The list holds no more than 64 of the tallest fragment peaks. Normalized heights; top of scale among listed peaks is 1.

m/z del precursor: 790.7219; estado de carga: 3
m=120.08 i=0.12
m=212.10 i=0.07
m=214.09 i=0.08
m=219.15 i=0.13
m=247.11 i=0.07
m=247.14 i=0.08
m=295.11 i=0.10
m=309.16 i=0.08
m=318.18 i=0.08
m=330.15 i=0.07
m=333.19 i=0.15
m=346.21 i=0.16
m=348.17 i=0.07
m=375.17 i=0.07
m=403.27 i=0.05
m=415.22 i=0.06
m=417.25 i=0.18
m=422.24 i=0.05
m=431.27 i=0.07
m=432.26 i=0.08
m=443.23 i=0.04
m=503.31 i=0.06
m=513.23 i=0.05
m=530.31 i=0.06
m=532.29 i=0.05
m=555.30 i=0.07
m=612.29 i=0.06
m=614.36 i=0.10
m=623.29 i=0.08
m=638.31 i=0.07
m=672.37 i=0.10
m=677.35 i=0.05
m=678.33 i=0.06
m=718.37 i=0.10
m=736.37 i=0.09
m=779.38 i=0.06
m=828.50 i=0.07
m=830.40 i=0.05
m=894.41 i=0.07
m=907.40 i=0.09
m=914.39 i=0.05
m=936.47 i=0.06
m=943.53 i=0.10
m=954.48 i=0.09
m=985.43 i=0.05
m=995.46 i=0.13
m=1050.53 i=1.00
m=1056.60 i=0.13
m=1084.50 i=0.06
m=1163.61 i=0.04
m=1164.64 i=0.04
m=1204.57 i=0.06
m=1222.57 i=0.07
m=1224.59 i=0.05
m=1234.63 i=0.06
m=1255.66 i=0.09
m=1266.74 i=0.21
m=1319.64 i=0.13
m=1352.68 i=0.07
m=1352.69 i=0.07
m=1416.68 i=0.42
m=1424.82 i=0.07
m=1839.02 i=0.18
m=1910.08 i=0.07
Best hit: FM[Oxidation]VQTIFAPPNITDM[Oxidation]EAVWK - 0.99
Mods: oxidation on M2 and oxidation on M15
Elemental formula: C109H164N24O31S2
Calculated monoisotopic mass: 2369.1436 Da
Error: +0.1 ppm
Backbone bonds with an ion: 12 of 19
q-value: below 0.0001
Precursor neutral mass: 2369.144 Da
Order not shown by the fragments: F1-M2, V3-T5, F7-A8, N11-I12, M15-E16, W19-K20
Annotation: 1416.68 (y(12)) | 333.19 (y(2)) | 995.46 (y(8)) | 1319.64 (y(11)) | 120.08 (imm(F)) | 295.11 (b(2)) | 718.37 (b(6)-H2O) | 672.37 (b(6)-CH4SO) | 736.37 (b(6)) | 954.48 (b(8)) | 623.29 (b(5)) | 432.26 (y(3)) | 309.16 (int(PPN)) | 1352.69 (y(12)-CH4SO) | 1222.57 (y(10)) | 638.31 (int(PPNITD)) | 894.41 (y(7)) | 936.47 (b(8)-H2O) | 503.31 (y(4)) | 1204.57 (y(10)-H2O) | 779.38 (y(6))

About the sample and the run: The sample was obtained from Sus scrofa domesticus. The sample: material: spermatozoa. Digestion was done with trypsin. These spectra were measured on TripleTOF 5600.